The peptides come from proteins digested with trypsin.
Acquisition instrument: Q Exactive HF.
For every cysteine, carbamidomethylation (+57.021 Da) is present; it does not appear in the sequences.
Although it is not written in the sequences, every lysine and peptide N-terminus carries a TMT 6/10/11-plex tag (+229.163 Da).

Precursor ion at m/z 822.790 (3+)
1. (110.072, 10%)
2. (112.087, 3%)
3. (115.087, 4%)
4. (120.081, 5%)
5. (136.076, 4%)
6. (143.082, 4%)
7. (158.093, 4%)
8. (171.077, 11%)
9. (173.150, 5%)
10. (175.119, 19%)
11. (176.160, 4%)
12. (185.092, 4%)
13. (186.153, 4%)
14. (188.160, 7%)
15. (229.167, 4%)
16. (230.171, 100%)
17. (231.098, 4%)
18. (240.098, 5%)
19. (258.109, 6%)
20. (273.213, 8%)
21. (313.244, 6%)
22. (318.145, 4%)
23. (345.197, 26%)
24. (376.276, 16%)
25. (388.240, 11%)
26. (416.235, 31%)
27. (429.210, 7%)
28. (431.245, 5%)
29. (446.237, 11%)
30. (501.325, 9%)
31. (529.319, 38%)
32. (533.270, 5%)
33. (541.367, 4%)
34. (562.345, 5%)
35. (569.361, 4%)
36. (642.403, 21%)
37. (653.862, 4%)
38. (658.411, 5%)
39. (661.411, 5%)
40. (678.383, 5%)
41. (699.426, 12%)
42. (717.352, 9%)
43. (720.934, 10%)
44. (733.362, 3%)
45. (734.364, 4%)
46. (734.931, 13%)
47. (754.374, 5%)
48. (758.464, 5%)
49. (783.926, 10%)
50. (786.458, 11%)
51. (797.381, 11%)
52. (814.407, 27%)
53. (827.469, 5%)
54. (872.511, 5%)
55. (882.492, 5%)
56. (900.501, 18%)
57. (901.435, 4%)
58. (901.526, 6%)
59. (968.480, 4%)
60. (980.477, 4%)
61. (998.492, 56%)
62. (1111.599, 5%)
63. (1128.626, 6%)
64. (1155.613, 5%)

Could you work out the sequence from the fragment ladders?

Since the precursor at m/z 822.790 has charge 3+, its neutral mass is 2465.348 Da.

The y ions, taken from the C-terminus, build up from water plus a proton (19.018):
y1 175.119: +156.101 = R
y ion 446.237: +271.118 = a gap consistent with D + R
y ion 533.270: +87.033 = S
y ion 717.352: +184.082 = a gap consistent with P + S
y ion 814.407: +97.055 = P
y ion 901.435: +87.028 = S
y ion 998.492: +97.057 = P
Final y -> MH+: 1467.86 = an unassigned stretch

Here is the b series, read from the N-terminus and starting from a proton (1.007):
b1 345.197: +344.190 = D with the terminal +229.16
b2 416.235: +71.038 = A
b3 529.319: +113.084 = L/I
b4 642.403: +113.084 = L/I
b5 699.426: +57.023 = G
b6 786.458: +87.032 = S
b7 900.501: +114.043 = N
b9 1111.599: +211.098 = a gap consistent with N + P

Between the cleavages of b 1111.599 and y 998.492, by the precursor mass: 357.27 = K(+229.16)

What the steps support is DALLGSN{211.098}KPSP{184.082}S{271.118}R; they leave the rest open. Each L may be isoleucine.

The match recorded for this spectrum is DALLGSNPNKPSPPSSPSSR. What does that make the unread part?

211.098 Da is PN, whose residues add up to 211.096.
184.082 Da is PS, whose residues add up to 184.085.
271.118 Da is PSS, whose residues add up to 271.117.
Whole peptide: calculated 2465.328 Da, measured 2465.348.

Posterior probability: 99%
Peak annotations:
  112.09 imm R-NH3
  158.09 y1-NH3
  175.12 y1
  185.09 int PS
  230.17 cleaved tag
  345.20 b1
  388.24 a2
  416.24 b2
  429.21 y4-NH3
  446.24 y4
  501.33 a3
  529.32 b3
  533.27 y5
  569.36 int PNK
  642.40 b4
  678.38 y11++
  699.43 b5
  717.35 y7
  734.93 b10++
  758.46 a6
  783.93 y13++
  786.46 b6
  797.38 y8-NH3
  814.41 y8
  872.51 a7
  882.49 b7-H2O
  900.50 b7
  901.44 y9
  980.48 y10-H2O
  998.49 y10
  1111.60 b9